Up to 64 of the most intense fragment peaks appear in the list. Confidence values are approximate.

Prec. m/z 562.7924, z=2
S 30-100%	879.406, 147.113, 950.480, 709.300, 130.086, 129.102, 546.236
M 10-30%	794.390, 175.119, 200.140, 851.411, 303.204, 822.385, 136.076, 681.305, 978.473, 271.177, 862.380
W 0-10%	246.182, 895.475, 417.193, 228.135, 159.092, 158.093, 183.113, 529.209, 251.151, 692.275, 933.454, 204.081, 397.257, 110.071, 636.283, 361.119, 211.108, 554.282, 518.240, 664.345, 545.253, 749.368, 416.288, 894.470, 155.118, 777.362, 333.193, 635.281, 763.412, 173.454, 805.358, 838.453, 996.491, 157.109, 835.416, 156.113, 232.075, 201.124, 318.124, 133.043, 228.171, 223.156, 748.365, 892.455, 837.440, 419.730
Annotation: 147.113 -> y1 | 246.182 -> y2 | 303.204 -> y3 | 416.288 -> y4 | 837.440 -> y7 | 417.193 -> b3 | 546.236 -> b4 | 709.300 -> b5 | 822.385 -> b6 | 879.406 -> b7 | 978.473 -> b8 | 129.102 -> y1-H2O | 130.086 -> y1-NH3 | 228.171 -> y2-H2O | 529.209 -> b4-NH3 | 692.275 -> b5-NH3 | 805.358 -> b6-NH3 | 862.380 -> b7-NH3 | 518.240 -> a4 | 681.305 -> a5 | 794.390 -> a6 | 851.411 -> a7 | 950.480 -> a8 | 554.282 -> prec-NH3^2+ | 136.076 -> imm(Y)
Best candidate: RMEEYLGVK
Posterior probability: 99%
Modifications: none
Calculated mass: 1123.5696 Da
Precursor error: +0.6 ppm
Share of listed intensity explained: 72%
Bond coverage: 7 of 8
From protein: DegT/DnrJ/EryC1/StrS aminotransferase family protein (degT, D5RFH1)
Precursor neutral mass: 1123.570 Da
Order not shown by the fragments: R1-M2

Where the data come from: The sample was taken from Fusobacterium nucleatum subsp. nucleatum ATCC 23726. Sample details: strain: ATCC 23726; material: cells; genome: NZ_CP028109.1. Proteolysis: trypsin. Instrument and fragmentation method: Orbitrap Fusion, HCD.